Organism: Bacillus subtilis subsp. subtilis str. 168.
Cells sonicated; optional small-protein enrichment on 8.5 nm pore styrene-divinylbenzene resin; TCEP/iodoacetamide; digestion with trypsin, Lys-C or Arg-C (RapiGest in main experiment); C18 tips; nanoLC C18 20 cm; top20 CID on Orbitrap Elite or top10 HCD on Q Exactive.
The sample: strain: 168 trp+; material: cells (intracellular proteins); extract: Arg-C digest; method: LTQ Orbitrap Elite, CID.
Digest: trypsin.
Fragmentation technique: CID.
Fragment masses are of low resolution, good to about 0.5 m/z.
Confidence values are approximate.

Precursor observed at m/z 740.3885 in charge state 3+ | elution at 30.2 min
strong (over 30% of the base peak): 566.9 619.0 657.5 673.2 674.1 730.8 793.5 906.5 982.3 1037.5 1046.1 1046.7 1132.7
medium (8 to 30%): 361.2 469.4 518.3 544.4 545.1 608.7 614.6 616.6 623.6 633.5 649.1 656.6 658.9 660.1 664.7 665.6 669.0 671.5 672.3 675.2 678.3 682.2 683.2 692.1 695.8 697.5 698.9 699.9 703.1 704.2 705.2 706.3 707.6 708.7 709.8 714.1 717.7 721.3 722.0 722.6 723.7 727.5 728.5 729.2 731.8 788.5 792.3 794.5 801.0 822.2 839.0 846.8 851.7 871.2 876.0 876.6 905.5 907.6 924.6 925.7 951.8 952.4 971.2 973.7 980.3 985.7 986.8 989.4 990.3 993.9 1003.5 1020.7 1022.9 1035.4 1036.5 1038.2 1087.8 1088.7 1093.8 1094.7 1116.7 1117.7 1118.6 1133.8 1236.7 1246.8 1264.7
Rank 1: KQLVKQFTNPELC[+57.0215]DITER (high, 99%)
Explained intensity: 35%
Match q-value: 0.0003
Source protein: Methylthioribose kinase (mtnK, O31663)
Taxon: Bacillus subtilis
Precursor neutral mass: 2218.144 Da
Order not fixed by the main ion series: K5-T8, P10-E11, I15-R18
Peaks accounted for:
b4 469.4
y9²⁺ 566.9
y5 633.5
b11²⁺ 657.5
b6-H2O 707.6
b12²⁺ 714.1
y6 793.5
y6 iso1 794.5
b14²⁺ 851.7
y14²⁺ 876.0
y7 906.5
y7 iso1 907.6
y15²⁺ 925.7
b8 973.7
y16²⁺ 982.3
y17²⁺ 1046.1
b9 1087.8
b9 iso1 1088.7
y9 1132.7
y9 iso1 1133.8